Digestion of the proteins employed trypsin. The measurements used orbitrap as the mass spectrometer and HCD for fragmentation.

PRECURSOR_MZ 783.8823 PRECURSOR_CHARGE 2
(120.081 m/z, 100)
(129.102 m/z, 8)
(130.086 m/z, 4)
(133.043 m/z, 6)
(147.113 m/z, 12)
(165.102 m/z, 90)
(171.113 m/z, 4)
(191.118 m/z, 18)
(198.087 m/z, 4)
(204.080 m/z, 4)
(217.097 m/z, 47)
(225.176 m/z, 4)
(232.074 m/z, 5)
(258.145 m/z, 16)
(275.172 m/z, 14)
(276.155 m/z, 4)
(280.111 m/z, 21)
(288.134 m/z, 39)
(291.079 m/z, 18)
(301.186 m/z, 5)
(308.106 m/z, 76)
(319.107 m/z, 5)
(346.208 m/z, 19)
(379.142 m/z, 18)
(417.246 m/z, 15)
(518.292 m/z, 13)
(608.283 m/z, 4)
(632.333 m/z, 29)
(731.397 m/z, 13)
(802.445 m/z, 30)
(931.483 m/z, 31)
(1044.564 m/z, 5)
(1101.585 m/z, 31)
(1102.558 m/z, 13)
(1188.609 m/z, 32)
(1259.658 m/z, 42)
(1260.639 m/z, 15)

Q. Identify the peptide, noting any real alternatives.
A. FC(cam)ASGLEAVNTAAQK, 99%

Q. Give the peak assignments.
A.
120.081	immonium F
129.102	y1-H2O
130.086	y1-NH3
133.043	immonium C(cam)
147.113	y1
171.113	GL internal
204.080	C(cam)A-CO internal
232.074	C(cam)A internal
258.145	y2-NH3
275.172	y2
280.111	a2
308.106	b2
319.107	C(cam)AS internal
346.208	y3
379.142	b3
417.246	y4
518.292	y5
632.333	y6
731.397	y7
802.445	y8
931.483	y9
1044.564	y10
1101.585	y11
1188.609	y12
1259.658	y13

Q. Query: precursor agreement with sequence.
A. Compared with the calculated m/z (783.8827), the error amounts to -0.5 ppm.

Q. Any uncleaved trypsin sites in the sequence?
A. Missed cleavages: none.

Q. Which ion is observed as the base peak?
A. The ion observed at m/z 120.081 is immonium F. It represents the immonium ion of phenylalanine.

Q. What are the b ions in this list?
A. b2 and b3.